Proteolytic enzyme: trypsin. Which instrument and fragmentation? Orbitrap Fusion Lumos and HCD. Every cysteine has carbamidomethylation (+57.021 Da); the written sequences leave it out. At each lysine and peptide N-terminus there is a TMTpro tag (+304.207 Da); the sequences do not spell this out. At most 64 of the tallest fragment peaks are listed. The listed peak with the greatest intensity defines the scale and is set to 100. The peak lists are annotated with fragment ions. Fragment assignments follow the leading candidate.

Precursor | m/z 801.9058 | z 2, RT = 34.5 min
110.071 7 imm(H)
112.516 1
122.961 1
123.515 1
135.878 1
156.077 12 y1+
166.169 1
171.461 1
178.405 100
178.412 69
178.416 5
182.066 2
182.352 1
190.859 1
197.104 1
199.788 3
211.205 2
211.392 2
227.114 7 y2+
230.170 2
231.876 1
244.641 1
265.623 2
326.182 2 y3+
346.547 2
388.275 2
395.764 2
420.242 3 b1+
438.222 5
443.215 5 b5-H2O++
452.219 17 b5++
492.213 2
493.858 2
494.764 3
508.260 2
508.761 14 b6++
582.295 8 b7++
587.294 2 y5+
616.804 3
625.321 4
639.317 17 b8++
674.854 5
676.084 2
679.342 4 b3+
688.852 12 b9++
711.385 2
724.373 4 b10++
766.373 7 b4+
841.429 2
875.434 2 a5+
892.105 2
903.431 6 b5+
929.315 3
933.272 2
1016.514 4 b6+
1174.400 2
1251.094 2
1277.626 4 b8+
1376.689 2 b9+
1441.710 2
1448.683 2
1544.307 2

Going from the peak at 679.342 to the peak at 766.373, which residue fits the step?
The separation is 87.031, consistent with serine (S) at residue mass 87.032.

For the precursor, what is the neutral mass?
1601.797 Da, found by subtracting 1.00728 from the m/z and multiplying the difference by 2.

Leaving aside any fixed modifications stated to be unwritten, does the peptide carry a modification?
No.

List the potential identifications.
DQMSHLFNVAH, probability 99%

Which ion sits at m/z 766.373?
The ion b4+ accounts for m/z 766.373: the first 4 residues (DQMS), charge 1+.